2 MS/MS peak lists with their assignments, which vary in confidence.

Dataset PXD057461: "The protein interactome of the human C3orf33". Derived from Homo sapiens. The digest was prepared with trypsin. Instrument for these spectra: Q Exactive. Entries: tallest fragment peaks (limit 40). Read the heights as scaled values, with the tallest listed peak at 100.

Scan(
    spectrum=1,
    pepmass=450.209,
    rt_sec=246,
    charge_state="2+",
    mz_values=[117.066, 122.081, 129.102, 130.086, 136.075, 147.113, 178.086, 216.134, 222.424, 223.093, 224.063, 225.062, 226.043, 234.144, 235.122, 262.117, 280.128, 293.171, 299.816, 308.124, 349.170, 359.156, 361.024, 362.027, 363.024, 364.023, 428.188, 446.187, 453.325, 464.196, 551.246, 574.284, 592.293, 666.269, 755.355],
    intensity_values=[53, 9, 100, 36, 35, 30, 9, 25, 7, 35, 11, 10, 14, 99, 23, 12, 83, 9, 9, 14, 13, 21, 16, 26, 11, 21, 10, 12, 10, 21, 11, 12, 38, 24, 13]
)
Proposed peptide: (cam)-SYKDDSK
Assignment confidence: 80%
Precursor neutral mass: 898.403 Da
Identified fragments: a1 (117.066); y1-H2O (129.102); y1-NH3 (130.086); imm Y (136.075); y1 (147.113); y2-H2O (216.134); y2 (234.144); a2 (280.128); b2 (308.124); y3 (349.170); int. KDD (359.156); y4-H2O (446.187); y4 (464.196); b4 (551.246); y5-H2O (574.284); y5 (592.293); b5 (666.269); y6 (755.355)

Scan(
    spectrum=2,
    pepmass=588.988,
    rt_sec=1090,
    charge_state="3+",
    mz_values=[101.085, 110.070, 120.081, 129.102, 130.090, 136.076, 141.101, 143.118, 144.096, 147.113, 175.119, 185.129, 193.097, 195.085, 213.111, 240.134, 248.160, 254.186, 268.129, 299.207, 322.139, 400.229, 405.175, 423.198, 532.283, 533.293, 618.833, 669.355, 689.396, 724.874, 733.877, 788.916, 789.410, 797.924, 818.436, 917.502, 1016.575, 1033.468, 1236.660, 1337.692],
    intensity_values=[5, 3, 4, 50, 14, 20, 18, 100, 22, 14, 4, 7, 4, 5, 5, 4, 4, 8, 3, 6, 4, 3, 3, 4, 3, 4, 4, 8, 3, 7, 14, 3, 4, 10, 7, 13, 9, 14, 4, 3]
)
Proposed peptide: (cam)-LKETGYVVERPSTTK
Assignment confidence: 85%
Bond coverage: 11 of 14
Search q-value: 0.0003
From protein: Bcl-2-associated transcription factor 1 (BCLAF1, Q9NYF8)
Precursor neutral mass: 1763.942 Da
Order taken from the database: G5-Y6, P11-T13
Identified fragments: y1-H2O (129.102); imm Y (136.076); b2-H2O(2+) (141.101); a1 (143.118); y1 (147.113); y2 (248.160); b2 (299.207); int. TGY (322.139); y14(3+) (532.283); y5 (533.293); y11(2+) (618.833); y12(2+) (669.355); y6 (689.396); y13-H2O(2+) (724.874); y13(2+) (733.877); y14-H2O(2+) (788.916); y14-NH3(2+) (789.410); y14(2+) (797.924); y7 (818.436); y8 (917.502); y9 (1016.575); y11 (1236.660); y12 (1337.692)